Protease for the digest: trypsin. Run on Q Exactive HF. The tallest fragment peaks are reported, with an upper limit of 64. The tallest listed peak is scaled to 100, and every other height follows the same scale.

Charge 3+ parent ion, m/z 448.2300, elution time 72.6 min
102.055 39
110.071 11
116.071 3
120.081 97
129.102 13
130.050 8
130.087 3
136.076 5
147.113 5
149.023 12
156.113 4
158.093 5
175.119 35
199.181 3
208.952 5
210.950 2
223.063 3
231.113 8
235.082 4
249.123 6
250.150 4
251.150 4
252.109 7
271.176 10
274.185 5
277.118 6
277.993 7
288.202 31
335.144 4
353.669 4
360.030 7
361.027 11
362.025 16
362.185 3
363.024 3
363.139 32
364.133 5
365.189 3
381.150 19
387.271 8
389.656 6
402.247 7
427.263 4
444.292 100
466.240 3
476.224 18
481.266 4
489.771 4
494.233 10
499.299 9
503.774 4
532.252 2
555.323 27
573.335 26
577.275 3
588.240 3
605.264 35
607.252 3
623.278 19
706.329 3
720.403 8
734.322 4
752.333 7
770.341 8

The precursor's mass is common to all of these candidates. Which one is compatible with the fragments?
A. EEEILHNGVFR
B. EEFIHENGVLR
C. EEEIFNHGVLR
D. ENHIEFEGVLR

ENHIEFEGVLR, candidate D.

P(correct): 0.99
What each peak is:
175.12  y1 +R
288.20  y2 +L
387.27  y3 +V
444.29  y4 +G
573.34  y5 +E
720.40  y6 +F
381.15  b3 +ENH
494.23  b4 +I
623.28  b5 +E
770.34  b6 +F
158.09  y1-NH3
271.18  y2-NH3
427.26  y4-NH3
555.32  y5-H2O
363.14  b3-H2O
476.22  b4-H2O
605.26  b5-H2O
752.33  b6-H2O
102.06  a1
466.24  a4
249.12  int(EF-CO)
251.15  int(HI)
252.11  int(NH)
277.12  int(EF)
110.07  Imm-H
120.08  Imm-F